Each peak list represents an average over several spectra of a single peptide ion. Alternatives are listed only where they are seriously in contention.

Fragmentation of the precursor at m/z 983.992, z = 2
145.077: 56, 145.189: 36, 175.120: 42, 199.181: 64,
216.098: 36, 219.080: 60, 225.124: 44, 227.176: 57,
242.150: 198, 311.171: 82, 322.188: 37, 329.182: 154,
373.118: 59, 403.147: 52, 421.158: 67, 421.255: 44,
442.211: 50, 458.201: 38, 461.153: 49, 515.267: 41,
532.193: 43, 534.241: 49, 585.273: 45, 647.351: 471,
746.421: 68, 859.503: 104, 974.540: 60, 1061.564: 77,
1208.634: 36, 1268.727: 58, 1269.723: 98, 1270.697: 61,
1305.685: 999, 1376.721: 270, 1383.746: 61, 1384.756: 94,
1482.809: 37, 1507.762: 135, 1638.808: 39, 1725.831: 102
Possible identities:
- LQSMMAPFSDLVPEVFR (50%)
- LQSMMAPFSN[Deamidated]LVPEVFR (35%)
Labelled peaks (first sequence):
145.077: 56 <unassigned>, 145.189: 36 <unassigned>, 175.120: 42 <y1>, 199.181: 64 <unassigned>,
216.098: 36 <internal QS>, 219.080: 60 <internal SM>, 225.124: 44 <b2-NH3>, 227.176: 57 <unassigned>,
242.150: 198 <b2>, 311.171: 82 <b3-H2O>, 322.188: 37 <y2>, 329.182: 154 <b3>,
373.118: 59 <unassigned>, 403.147: 52 <unassigned>, 421.158: 67 <internal SMMA>, 421.255: 44 <y3>,
442.211: 50 <b4-H2O>, 458.201: 38 <unassigned>, 461.153: 49 <unassigned>, 515.267: 41 <unassigned>,
532.193: 43 <unassigned>, 534.241: 49 <unassigned>, 585.273: 45 <unassigned>, 647.351: 471 <y5>,
746.421: 68 <y6>, 859.503: 104 <y7>, 974.540: 60 <y8>, 1061.564: 77 <y9>,
1208.634: 36 <y10>, 1268.727: 58 <unassigned>, 1269.723: 98 <unassigned>, 1270.697: 61 <unassigned>,
1305.685: 999 <y11>, 1376.721: 270 <y12>, 1383.746: 61 <unassigned>, 1384.756: 94 <unassigned>,
1482.809: 37 <unassigned>, 1507.762: 135 <y13>, 1638.808: 39 <y14>, 1725.831: 102 <y15>

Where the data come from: Sampled organism(s): Escherichia coli. Acquired with HCD fragmentation.